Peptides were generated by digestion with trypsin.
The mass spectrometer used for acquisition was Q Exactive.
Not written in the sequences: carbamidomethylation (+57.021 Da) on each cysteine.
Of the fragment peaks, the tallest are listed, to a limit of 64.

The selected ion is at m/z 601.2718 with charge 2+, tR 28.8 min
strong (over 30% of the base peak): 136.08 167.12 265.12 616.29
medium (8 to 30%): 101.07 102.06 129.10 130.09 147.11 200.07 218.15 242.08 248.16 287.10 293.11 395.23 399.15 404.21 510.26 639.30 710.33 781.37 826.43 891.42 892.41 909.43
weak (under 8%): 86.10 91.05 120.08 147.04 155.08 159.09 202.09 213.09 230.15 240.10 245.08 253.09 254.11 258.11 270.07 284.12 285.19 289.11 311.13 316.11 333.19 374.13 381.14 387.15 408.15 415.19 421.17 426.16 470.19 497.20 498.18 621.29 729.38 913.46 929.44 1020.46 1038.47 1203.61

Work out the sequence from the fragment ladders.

With a charge of 2+, the precursor at m/z 601.2718 amounts to 1200.529 Da as a neutral molecule.

y ions in order from the C-terminus, measured from water plus a proton (19.018):
y1 147.11: +128.09 = K
y2 248.16: +101.05 = T
y3 395.23: +147.07 = F
y4 510.26: +115.03 = D
y5 639.30: +129.04 = E
y6 710.33: +71.03 = A
y7 781.37: +71.04 = A
y8 909.43: +128.06 = Q
y9 1038.47: +129.04 = E
Last y ion to MH+: 163.07 = Y

b series (read from the N-terminus; start 1.007, a proton):
b2 293.11: +292.10 = a gap that may be E + Y (this step gives no order)
b3 421.17: +128.06 = Q

For the matched peptide, YEQAAEDFTK, the calculated mass is 1200.530 Da.

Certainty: confident
Ions assigned: 101.07 (immonium Q) | 102.06 (immonium E) | 120.08 (immonium F) | 129.10 (y1-H2O) | 130.09 (y1-NH3) | 136.08 (immonium Y) | 147.11 (y1) | 230.15 (y2-H2O) | 240.10 (internal EQ-H2O) | 245.08 (internal ED) | 248.16 (y2) | 258.11 (internal EQ) | 265.12 (a2) | 293.11 (b2) | 316.11 (internal AED) | 387.15 (internal AAED) | 395.23 (y3) | 421.17 (b3) | 510.26 (y4) | 621.29 (y5-H2O) | 639.30 (y5) | 710.33 (y6) | 781.37 (y7) | 891.42 (y8-H2O) | 892.41 (y8-NH3) | 909.43 (y8) | 1020.46 (y9-H2O) | 1038.47 (y9)